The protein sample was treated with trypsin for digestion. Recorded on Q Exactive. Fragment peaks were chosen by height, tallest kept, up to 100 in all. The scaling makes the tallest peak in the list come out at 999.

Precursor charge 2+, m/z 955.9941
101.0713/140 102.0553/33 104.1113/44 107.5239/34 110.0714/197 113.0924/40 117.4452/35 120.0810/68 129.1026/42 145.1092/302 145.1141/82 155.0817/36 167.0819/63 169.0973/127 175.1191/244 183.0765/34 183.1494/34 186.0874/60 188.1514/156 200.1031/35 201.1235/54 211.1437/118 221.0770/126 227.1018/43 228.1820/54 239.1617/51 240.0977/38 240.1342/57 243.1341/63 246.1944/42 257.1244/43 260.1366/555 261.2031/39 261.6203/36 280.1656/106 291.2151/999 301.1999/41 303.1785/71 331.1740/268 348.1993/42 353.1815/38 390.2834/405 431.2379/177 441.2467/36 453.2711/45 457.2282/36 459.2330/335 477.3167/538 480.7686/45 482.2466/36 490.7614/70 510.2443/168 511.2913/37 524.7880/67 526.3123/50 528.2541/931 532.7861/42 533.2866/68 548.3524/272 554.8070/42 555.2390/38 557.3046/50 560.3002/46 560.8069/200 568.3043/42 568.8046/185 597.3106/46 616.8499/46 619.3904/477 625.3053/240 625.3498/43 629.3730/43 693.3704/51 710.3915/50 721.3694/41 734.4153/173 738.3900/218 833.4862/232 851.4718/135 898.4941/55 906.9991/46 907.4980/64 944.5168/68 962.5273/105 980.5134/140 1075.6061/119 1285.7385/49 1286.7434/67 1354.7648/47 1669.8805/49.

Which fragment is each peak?
291.2151 -> y1 +K[+144.1021] | 390.2834 -> y2 +V | 477.3167 -> y3 +S | 548.3524 -> y4 +A | 619.3904 -> y5 +A | 734.4153 -> y6 +D | 833.4862 -> y7 +V | 962.5273 -> y8 +E | 1075.6061 -> y9 +L | 1285.7385 -> y11 +PL | 260.1366 -> b1 +[+144.1021]-D | 331.1740 -> b2 +A | 459.2330 -> b3 +Q | 944.5168 -> y8-H2O | 1354.7648 -> y12-H3PO4 | 528.2541 -> b4-H3PO4 | 625.3053 -> b5-H3PO4 | 738.3900 -> b6-H3PO4 | 851.4718 -> b7-H3PO4 | 980.5134 -> b8-H3PO4 | 303.1785 -> a2 | 431.2379 -> a3 | 906.9991 -> precursor-H3PO4++ | 183.1494 -> internal PL-CO | 200.1031 -> internal AQ | 211.1437 -> internal PL | 243.1341 -> internal LE | 453.2711 -> internal PLLE | 457.2282 -> internal LEVD | 101.0713 -> imm. Q | 102.0553 -> imm. E | 145.1092 -> cleaved tag | 907.4980 -> precursor-H3PO4++ 13C | 1286.7434 -> y11 13C

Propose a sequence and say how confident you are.
* [+144.1021]-DAQS[+79.9663]PLLEVDAASVK[+144.1021] - very high